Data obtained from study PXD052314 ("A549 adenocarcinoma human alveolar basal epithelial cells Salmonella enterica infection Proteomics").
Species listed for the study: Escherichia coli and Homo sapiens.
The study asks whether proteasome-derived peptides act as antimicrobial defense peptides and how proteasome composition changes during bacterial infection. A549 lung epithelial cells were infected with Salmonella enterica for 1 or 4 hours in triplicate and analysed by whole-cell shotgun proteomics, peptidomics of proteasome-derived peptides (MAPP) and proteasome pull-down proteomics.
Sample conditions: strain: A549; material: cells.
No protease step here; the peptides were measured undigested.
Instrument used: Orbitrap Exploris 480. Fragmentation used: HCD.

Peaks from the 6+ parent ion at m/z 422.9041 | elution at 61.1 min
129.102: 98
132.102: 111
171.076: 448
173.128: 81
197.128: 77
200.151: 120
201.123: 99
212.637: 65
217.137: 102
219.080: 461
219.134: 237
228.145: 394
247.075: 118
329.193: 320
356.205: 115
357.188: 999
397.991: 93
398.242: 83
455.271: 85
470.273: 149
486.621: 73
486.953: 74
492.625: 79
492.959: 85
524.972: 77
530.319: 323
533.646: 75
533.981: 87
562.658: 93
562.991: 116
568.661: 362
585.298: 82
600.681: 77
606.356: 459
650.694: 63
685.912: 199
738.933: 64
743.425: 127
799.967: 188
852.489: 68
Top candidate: RAEIDMLDIRAHFKRLYGKSL
Certainty: 0.99
Chemical formula: C113H186N34O30S
Monoisotopic mass: 2531.3795 Da
Mass error: +0.6 ppm
Bond coverage: 10 of 20
Species: Homo sapiens
Order not fixed by the main ion series: R1-A2, R10-K19
Explained peaks: y1 at 132.102; a2 at 200.151; y2-H2O at 201.123; int. DM-CO at 219.080; y2 at 219.134; b2 at 228.145; int. DM at 247.075; a3 at 329.193; b3 at 357.188; b4 at 470.273; y12+++ at 492.625; y12+++ isotope at 492.959; y13+++ at 530.319; y14+++ at 568.661; b5 at 585.298; y15+++ at 606.356; y14++ at 852.489